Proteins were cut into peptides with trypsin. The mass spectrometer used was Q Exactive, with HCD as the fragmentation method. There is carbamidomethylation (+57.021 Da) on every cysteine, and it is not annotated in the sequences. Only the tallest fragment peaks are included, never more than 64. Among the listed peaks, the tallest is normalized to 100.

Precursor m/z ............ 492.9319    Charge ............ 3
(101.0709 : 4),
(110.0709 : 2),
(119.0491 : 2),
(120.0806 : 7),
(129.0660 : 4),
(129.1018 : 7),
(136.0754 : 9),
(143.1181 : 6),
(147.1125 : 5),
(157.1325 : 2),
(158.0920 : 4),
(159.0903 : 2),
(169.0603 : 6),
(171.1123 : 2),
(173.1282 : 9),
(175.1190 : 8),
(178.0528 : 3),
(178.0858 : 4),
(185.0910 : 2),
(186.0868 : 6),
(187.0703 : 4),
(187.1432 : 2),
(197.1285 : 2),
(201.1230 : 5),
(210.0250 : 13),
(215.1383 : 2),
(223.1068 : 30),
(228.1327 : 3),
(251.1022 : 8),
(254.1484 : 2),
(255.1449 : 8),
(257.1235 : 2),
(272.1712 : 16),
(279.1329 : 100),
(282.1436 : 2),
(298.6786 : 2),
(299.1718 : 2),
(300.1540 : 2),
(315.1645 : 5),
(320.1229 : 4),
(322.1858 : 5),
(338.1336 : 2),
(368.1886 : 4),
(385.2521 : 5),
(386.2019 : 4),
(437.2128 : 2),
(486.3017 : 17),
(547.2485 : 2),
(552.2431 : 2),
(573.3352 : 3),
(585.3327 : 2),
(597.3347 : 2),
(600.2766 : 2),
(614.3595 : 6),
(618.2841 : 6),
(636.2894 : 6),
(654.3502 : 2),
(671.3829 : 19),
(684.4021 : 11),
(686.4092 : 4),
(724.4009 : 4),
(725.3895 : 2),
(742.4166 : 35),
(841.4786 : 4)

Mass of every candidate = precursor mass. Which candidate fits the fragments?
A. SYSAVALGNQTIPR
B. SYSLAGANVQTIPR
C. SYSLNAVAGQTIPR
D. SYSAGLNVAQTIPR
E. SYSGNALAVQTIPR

It is C, SYSLNAVAGQTIPR. Matching the b and y ions to the spectrum gives 7 for A, 7 for B, 11 for C, 7 for D and 7 for E.

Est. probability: 99%
Fragment annotation:
742.42 → y7
223.11 → a2
671.38 → y6
486.30 → y4
272.17 → y2
173.13 → internal SL-CO
136.08 → Imm-Y
255.14 → y2-NH3
175.12 → y1
251.10 → b2
614.36 → y5
143.12 → internal AV-CO
186.09 → internal NA
636.29 → b6
618.28 → b6-H2O
385.25 → y3
201.12 → internal SL
315.16 → internal SLN
724.40 → y7-H2O
386.20 → internal SLNA
320.12 → b3-H2O
101.07 → Imm-Q
841.48 → y8
129.07 → internal AG
158.09 → y1-NH3
228.13 → internal LN
197.13 → internal TI-H2O
725.39 → y7-NH3
215.14 → internal TI
187.14 → internal TI-CO
257.12 → internal AGQ
547.25 → b5-H2O
654.35 → y6-NH3
338.13 → b3
597.33 → y5-NH3
298.68 → y5-H2O 2+
171.11 → internal AV
299.17 → y5-NH3 2+